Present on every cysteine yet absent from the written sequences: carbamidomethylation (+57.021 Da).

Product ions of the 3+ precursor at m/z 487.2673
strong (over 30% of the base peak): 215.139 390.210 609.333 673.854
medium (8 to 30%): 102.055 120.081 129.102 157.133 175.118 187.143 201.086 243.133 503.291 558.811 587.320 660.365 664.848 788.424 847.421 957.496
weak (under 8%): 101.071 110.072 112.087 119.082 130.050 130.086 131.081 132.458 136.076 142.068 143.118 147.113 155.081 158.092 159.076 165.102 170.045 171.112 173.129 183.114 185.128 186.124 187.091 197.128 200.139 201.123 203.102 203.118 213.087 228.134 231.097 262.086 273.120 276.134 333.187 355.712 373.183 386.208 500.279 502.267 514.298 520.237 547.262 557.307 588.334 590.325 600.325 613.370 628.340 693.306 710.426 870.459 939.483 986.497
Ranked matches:
1. LETIRGEASLGGTR, 0.99
Chemical formula: C60H106N20O22 | Theoretical neutral mass: 1458.7791 Da | Error: +0.7 ppm | Bonds covered: 10 of 13 | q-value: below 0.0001 | From protein: DctA-YdbH superfamily protein (CCNA_03665, A0A0H3CCS4) | Precursor neutral mass: 1458.780 Da | Residues the ladder does not order: G6-A8, G12-T13
Fragment assignments: imm. E (102.055); imm. R-NH3 (112.087); internal-AS-CO (131.081); internal-LG-CO (143.118); y1-NH3 (158.092); internal-AS (159.076); internal-LG (171.112); internal-SL-CO (173.129); y1 (175.118); internal-SL-H2O (183.114); internal-EA (201.086); internal-SL (201.123); internal-ET-CO (203.102); internal-ET-H2O (213.087); a2 (215.139); internal-LGG (228.134); internal-ET (231.097); b2 (243.133); y3 (333.187); y4-NH3 (373.183); y4 (390.210); internal-ETIR (500.279); y10^2+ (502.267); y5 (503.291); y11^2+ (558.811); y6 (590.325); y12-H2O^2+ (600.325); y12^2+ (609.333); b5 (613.370); y13-H2O^2+ (664.848); y13^2+ (673.854); y9 (847.421); b8 (870.459); b9-H2O (939.483); b9 (957.496); y10-NH3 (986.497)

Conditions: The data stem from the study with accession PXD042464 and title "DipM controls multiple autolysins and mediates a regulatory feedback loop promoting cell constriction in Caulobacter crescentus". The sample was prepared from Caulobacter vibrioides. Sample details: strain: NA1000 derivative; material: cells; extract: anti-FLAG co-immunoprecipitation after formaldehyde crosslinking. The peptides come from proteins digested with trypsin. Fragment spectra were generated by HCD and measured on Q Exactive Plus.